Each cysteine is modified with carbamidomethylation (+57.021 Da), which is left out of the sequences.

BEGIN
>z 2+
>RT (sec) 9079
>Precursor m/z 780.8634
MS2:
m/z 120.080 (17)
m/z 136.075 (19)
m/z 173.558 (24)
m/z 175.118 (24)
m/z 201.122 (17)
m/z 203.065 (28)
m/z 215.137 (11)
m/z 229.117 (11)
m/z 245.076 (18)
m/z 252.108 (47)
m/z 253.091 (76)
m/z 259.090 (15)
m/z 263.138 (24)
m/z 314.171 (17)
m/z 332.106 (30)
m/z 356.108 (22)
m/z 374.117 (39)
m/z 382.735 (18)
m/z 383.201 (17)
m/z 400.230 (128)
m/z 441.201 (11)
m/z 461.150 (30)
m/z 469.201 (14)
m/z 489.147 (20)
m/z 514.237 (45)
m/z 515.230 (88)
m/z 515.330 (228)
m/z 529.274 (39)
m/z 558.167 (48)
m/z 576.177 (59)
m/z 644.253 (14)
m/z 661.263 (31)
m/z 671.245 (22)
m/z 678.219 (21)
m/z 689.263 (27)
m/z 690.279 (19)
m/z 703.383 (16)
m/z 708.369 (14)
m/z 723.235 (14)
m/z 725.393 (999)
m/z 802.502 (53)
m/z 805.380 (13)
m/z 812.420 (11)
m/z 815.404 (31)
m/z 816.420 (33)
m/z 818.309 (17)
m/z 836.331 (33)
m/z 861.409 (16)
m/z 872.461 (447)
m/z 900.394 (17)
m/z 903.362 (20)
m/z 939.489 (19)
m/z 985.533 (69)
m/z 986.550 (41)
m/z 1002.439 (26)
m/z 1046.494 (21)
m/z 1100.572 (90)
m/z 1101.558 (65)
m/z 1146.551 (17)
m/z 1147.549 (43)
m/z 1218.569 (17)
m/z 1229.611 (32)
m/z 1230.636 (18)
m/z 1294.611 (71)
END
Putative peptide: SDEEDLFPVEPQR, probability 0.99
Modified residues: none
Chemical formula: C67H101N17O26
Calculated mass: 1559.7104 Da
Mass error: +1.2 ppm
Backbone bonds with an ion: 9 of 12
Organism: Schaalia odontolytica
Precursor neutral mass: 1559.712 Da
Termini: one end was not made by the enzyme
Residues the ladder does not order: S1-D2, P8-V9, P11-Q12
Annotated peaks:
  175.118 y(1)
  400.230 y(3)
  529.274 y(4)
  725.393 y(6)
  872.461 y(7)
  985.533 y(8)
  1100.572 y(9)
  1229.611 y(10)
  203.065 b(2)
  332.106 b(3)
  461.150 b(4)
  576.177 b(5)
  689.263 b(6)
  836.331 b(7)
  383.201 y(3)-NH3
  708.369 y(6)-NH3
  558.167 b(5)-H2O
  671.245 b(6)-H2O
  818.309 b(7)-H2O
  661.263 a(6)
  201.122 internal DL-CO
  229.117 internal DL
  245.076 internal DE
  259.090 internal EE
  356.108 internal DEE-H2O
  374.117 internal DEE
  489.147 internal DEED
  120.080 Imm-F

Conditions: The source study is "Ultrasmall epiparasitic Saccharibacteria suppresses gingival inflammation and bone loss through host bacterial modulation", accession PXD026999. Taxonomy: Schaalia odontolytica. Experimental condition: material: cell wall; medium: brain heart infusion (BHI) broth; time: 24 h growth; extract: mutanolysin-released cell wall proteins. Enzyme: trypsin. Data acquired on Orbitrap Fusion.